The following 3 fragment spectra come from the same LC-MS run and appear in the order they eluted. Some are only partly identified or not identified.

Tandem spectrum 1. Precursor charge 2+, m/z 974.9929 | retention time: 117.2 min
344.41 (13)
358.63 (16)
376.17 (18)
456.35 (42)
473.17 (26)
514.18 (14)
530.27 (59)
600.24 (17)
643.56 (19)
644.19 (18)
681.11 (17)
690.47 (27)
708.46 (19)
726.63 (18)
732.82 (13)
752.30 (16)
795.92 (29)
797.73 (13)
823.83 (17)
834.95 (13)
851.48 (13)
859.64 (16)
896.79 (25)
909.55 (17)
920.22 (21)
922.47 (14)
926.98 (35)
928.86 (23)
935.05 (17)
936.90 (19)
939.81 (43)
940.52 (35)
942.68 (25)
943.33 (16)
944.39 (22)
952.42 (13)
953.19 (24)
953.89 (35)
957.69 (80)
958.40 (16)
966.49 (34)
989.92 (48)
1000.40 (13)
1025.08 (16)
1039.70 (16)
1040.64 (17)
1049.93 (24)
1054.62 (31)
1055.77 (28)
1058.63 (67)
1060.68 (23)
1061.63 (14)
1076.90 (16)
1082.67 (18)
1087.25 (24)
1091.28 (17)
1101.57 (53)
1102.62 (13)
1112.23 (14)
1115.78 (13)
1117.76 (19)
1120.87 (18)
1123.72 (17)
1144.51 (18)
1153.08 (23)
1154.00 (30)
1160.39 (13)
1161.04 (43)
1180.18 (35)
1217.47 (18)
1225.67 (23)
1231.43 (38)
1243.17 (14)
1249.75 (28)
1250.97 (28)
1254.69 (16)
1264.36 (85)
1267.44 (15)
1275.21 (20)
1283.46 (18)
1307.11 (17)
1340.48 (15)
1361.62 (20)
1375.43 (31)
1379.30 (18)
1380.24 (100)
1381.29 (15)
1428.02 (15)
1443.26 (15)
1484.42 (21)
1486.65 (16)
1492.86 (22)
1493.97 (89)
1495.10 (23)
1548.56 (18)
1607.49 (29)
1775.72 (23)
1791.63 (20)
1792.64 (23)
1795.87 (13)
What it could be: no reliable match

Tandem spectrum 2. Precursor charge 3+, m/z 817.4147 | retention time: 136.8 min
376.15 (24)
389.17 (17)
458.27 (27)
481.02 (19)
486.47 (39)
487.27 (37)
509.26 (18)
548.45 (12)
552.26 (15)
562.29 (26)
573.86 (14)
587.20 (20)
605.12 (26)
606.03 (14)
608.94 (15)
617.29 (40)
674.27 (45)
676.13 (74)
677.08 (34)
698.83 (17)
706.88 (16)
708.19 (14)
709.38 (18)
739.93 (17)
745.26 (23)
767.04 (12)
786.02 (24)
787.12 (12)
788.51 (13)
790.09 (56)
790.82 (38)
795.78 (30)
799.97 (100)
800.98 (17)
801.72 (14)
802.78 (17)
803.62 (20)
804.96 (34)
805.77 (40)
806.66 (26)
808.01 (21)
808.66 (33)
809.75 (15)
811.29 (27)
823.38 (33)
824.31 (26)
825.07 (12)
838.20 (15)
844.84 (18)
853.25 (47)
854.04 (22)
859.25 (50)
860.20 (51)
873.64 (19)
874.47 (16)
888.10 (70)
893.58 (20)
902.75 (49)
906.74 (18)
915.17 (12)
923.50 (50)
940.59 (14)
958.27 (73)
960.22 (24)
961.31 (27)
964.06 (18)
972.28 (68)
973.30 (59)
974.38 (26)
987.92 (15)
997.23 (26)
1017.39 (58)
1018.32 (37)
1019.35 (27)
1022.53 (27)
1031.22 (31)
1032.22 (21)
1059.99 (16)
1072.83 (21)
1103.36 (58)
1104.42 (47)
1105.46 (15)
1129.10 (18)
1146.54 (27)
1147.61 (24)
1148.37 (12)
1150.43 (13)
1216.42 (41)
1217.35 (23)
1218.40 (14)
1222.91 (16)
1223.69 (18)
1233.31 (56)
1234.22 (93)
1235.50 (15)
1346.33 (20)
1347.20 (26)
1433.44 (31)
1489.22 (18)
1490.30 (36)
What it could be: {"[+229.1629]-LDETGNLMISEGHFASETIR via the M+1 peak": 0.90}
Annotation: {"y3": 389.17, "y5": 605.12, "y6": 676.13, "y7": 823.38, "y8": 960.22, "y9": 1017.39, "y9++": 509.26, "y10++": 573.86, "y11": 1233.31, "y11++": 617.29, "y12++": 674.27, "y14++": 795.78, "y15++": 853.25, "b6": 859.25, "b7": 972.28, "b8": 1103.36, "b9": 1216.42, "b17++": 1031.22, "b3 or y5-H2O": 587.20, "b5 or b12++": 745.26, "y6 isotope": 677.08, "y9 isotope": 1018.32, "b8 isotope": 1104.42, "b9 isotope": 1217.35}

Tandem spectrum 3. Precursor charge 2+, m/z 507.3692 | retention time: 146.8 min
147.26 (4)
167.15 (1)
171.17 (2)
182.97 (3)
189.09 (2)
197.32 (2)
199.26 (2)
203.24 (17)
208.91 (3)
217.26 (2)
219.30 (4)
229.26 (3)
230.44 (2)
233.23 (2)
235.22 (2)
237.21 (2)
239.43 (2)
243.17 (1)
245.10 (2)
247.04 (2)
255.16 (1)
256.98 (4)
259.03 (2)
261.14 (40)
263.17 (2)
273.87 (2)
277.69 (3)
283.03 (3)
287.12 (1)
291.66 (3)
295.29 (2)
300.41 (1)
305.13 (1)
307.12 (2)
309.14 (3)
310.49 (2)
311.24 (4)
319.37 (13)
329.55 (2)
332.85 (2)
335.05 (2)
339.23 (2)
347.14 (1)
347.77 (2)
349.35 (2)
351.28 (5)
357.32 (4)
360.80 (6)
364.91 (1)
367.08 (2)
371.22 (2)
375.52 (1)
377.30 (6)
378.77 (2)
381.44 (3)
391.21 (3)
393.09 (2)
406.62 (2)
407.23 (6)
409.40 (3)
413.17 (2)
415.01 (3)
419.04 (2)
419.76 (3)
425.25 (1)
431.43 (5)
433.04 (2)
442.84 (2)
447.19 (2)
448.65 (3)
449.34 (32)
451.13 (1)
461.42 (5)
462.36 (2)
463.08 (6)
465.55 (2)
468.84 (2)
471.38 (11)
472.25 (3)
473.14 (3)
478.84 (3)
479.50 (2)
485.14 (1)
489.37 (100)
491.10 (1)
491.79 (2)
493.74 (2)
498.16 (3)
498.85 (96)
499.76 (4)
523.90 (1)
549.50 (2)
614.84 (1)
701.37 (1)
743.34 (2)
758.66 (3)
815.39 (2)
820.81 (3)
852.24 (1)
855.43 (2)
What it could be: unidentified

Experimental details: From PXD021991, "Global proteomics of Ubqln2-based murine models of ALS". Species in the dataset: Homo sapiens and Mus musculus. Urea lysis, reduction/alkylation, methanol-chloroform precipitation, LysC/trypsin digestion, TMT10-plex labelling, basic-pH reversed-phase fractionation (12 fractions), nanoLC C18 with SPS-MS3 on an Orbitrap Fusion. Experimental condition: material: hippocampus; tmt channels: Ubqln2 knockout and wild type littermates mixed; method: TMT10-plex SPS-MS3, Orbitrap Fusion; fraction: 9. The proteins underwent trypsin digestion. Fragmentation mode: CID. Fragment masses are of low resolution, good to about 0.5 m/z.